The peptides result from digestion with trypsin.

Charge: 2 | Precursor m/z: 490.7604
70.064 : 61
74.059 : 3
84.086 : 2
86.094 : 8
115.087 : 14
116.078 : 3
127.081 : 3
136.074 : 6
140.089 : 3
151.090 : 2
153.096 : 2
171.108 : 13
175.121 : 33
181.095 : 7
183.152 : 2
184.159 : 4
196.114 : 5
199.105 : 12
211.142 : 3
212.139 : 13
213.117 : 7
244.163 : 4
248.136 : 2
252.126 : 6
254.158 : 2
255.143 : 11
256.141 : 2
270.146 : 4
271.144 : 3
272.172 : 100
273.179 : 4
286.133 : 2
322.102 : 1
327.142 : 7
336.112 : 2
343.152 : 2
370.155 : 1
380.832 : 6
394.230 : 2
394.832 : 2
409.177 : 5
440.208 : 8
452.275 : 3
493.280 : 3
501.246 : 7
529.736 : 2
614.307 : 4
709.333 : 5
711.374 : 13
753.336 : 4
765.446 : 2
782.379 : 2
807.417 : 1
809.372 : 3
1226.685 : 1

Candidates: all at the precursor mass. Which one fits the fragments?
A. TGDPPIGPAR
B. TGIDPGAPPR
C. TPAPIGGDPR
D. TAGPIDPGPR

Choose C, TPAPIGGDPR. Ion matches (b and y): 1 for A, 3 for B, 8 for C and 4 for D.

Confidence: confident
Fragment annotation:
70.064	Imm-P
74.059	a1
86.094	Imm-L/I
171.108	a2
175.121	y1
181.095	b2-H2O
183.152	internal-PI-CO
199.105	b2
211.142	internal-PI
252.126	b3-H2O
254.158	y2-H2O
255.143	y2-NH3
270.146	b3
272.172	y2
273.179	y2 13C
440.208	internal-PIGGD
493.280	internal-PAPIGG
501.246	y5
614.307	y6
709.333	b8
711.374	y7